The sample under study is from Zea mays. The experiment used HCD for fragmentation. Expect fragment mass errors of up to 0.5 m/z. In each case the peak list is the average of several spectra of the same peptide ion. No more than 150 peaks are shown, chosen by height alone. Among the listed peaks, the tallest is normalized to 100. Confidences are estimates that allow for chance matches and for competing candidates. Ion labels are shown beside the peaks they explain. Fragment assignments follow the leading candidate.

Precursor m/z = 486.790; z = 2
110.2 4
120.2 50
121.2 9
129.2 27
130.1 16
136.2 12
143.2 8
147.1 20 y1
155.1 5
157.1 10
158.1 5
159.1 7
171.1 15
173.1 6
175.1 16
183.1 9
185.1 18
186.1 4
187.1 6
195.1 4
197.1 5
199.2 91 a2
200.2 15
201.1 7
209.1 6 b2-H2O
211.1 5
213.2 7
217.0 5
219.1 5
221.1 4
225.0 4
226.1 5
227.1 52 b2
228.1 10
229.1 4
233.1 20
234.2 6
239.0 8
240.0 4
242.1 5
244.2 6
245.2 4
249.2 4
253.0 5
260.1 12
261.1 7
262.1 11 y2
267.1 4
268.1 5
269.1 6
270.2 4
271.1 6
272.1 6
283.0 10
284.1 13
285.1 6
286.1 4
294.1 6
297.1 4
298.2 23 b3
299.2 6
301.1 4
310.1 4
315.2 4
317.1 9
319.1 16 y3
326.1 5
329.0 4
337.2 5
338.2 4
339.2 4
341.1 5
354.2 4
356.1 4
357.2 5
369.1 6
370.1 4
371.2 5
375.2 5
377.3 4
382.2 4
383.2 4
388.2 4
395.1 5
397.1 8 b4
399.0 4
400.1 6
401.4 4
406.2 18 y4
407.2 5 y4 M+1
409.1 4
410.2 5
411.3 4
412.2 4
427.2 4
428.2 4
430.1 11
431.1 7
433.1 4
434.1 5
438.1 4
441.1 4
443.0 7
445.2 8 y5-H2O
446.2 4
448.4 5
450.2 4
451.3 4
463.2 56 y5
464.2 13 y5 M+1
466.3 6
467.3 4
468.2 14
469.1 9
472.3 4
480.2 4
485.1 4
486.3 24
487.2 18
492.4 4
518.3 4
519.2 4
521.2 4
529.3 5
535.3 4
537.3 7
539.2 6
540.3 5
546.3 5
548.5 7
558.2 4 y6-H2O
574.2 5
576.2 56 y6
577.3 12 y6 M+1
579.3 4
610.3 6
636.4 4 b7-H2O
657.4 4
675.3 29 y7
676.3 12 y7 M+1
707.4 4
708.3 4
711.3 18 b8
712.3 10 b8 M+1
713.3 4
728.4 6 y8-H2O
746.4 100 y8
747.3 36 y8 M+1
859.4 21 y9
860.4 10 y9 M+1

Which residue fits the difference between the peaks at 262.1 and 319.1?
It works out to 57.0, which fits glycine (G) (residue mass 57.0).

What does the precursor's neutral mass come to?
971.565 Da, i.e. (m/z − 1.00728) × 2.

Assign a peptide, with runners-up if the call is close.
  ILAVLGSGDK (0.99)

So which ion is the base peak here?
The peak at m/z 746.4 is assigned to y8, which represents the last 8 residues (AVLGSGDK), charge 1+.